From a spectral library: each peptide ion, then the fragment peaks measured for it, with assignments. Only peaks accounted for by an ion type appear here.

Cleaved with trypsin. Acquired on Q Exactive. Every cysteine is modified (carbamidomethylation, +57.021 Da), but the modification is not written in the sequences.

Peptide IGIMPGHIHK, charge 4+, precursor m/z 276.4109
86.097(1000) (imm. L/I)
110.071(388) (imm. H)
84.081(341) (imm. K-NH3)
129.102(182) (y1-H2O)
284.201(145) (b3)
130.087(136) (y1-NH3)
292.140(125) (int PGH)
143.118(119) (a2)
104.053(109) (imm. M)
266.161(99) (y2-H2O)
195.088(94) (int GH)
251.151(89) (int HI)
171.113(89) (b2)
147.113(85) (y1)
284.170(61) (y2)
591.334(58) (y5)
308.171(57) (int GHI)
223.155(56) (int HI-CO)
344.700(40) (y6²⁺)
405.225(40) (int PGHI)
127.087(36) (int PG-CO)
167.093(32) (int GH-CO)
155.082(30) (int PG)
445.230(26) (int GHIH)
397.256(22) (y3)
542.282(14) (int PGHIH)
267.661(12) (y4²⁺)
Est. probability: 0.99

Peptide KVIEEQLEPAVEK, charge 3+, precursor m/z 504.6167
543.317(1000) (y5)
129.102(711) (y1-H2O)
147.113(295) (y1)
727.400(292) (b6)
130.087(230) (y1-NH3)
654.344(218) (y6-H2O)
258.145(212) (y2-H2O)
276.157(187) (y2)
375.223(177) (y3)
341.256(149) (b3)
446.256(146) (y4)
599.339(135) (b5)
672.355(125) (y6)
840.480(72) (b7)
Est. probability: 0.99